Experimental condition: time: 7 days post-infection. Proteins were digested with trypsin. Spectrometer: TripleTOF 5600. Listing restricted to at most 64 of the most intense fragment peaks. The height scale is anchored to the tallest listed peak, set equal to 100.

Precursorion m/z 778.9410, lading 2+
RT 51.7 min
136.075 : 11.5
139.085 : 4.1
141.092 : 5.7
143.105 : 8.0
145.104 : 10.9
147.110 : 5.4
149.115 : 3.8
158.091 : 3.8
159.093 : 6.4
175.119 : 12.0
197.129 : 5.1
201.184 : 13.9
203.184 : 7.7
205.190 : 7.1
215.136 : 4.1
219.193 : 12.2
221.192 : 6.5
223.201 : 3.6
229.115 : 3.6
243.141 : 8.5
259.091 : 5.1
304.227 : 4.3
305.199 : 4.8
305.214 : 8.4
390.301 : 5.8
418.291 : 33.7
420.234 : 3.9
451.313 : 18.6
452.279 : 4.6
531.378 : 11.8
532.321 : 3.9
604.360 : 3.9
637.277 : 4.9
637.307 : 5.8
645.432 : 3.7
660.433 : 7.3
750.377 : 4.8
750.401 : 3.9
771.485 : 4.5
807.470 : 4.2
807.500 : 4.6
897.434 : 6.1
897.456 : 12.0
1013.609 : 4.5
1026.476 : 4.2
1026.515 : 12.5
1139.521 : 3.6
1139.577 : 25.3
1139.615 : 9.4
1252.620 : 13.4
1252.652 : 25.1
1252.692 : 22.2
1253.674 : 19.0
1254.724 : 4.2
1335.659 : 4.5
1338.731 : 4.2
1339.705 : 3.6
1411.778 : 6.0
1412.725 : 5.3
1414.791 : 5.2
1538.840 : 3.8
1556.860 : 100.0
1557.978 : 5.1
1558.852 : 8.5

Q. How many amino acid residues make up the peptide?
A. It has 11 residues.

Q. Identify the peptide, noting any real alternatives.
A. [+304.2054]-LLEFIGFSGNR
Estimated probability: 0.99

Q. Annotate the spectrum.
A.
158.091,y1-NH3
175.119,y1
305.214,whole tag
390.301,a1
418.291,b1
531.378,b2
637.307,y6
660.433,b3
750.401,y7
807.500,b4
897.456,y8
1026.515,y9
1139.577,y10

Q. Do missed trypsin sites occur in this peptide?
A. Missed cleavages: none.